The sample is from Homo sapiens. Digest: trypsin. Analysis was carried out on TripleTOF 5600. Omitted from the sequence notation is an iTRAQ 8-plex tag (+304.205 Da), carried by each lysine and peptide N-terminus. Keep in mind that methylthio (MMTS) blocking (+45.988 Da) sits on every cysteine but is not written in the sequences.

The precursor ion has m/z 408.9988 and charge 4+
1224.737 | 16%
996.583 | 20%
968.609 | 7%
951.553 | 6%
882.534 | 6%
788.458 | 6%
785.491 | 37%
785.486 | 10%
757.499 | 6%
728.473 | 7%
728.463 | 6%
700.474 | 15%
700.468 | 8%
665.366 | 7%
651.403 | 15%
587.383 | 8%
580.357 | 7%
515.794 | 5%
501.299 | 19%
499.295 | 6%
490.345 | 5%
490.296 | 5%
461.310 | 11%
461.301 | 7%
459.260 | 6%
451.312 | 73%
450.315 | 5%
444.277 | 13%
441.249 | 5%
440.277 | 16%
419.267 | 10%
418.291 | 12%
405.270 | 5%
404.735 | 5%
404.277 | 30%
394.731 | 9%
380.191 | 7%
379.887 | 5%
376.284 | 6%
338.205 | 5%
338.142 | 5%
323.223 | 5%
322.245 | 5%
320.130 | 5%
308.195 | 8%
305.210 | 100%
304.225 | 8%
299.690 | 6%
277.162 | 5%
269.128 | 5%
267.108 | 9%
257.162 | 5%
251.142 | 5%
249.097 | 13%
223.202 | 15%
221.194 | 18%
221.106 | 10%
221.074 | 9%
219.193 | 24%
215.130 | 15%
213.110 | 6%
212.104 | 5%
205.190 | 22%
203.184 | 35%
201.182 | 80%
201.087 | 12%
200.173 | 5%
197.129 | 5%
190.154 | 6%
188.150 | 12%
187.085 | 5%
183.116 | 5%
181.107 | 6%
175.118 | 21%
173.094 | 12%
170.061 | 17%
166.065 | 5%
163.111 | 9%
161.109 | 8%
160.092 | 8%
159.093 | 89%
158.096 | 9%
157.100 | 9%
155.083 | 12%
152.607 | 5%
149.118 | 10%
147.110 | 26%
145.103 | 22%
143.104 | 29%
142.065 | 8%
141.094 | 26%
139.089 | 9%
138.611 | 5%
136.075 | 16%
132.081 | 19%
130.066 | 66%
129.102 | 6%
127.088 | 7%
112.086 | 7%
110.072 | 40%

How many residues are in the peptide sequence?
Length: 9 residues.

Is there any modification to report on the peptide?
None.

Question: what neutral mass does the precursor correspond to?
Multiplying (m/z − 1.00728) by 4 gives a neutral mass of 1631.966 Da.

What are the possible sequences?
1) RGPLGPNWK: near certain

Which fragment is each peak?
y1 451.312 | b1 461.310 | b3++ 308.195 | b4 728.473 | b5 785.491 | b6 882.534 | b7 996.583 | b2-NH3 501.299 | a2 490.345 | a3 587.383 | a4 700.474 | parent-NH3++++ 404.735 | imm. R-NH3 112.086 | imm. W 159.093 | tag ion 305.210

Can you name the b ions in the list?
b1, b3, b4, b5, b6 and b7.